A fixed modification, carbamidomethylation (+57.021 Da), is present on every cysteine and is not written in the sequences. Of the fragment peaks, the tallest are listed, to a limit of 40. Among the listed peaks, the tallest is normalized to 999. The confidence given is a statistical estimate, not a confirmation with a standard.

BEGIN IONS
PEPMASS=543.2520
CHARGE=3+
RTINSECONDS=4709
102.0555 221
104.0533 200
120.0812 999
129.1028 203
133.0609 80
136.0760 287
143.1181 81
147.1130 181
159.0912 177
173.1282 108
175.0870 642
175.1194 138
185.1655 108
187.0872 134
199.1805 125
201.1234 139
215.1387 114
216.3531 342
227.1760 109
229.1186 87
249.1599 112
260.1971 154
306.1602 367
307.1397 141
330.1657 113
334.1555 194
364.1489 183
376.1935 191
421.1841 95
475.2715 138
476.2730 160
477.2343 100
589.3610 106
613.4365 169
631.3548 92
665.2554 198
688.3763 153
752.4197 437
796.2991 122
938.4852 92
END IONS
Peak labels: 102.0555: imm(E), 104.0533: imm(M), 120.0812: imm(F), 129.1028: y1-H2O, 147.1130: y1, 307.1397: y2, 330.1657: int. TDL, 364.1489: b3, 421.1841: y3, 477.2343: b4, 665.2554: y5, 796.2991: y6
Leading candidate: FTDLLLEMDENCK (confidence 99%)
Modifications: only the fixed ones
Calculated mass: 1626.7269 Da
Backbone bonds with an ion: 7 of 12
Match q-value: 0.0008
Protein: CUB and zona pellucida-like domain-containing protein 1 (Cuzd1, P70412)
Species: Mus musculus
Neutral mass: 1626.734 Da

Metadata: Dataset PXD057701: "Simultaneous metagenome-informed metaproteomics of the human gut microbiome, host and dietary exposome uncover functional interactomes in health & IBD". Organisms in this study: Homo sapiens and Mus musculus. The digesting enzyme was trypsin. The fragmentation method was HCD.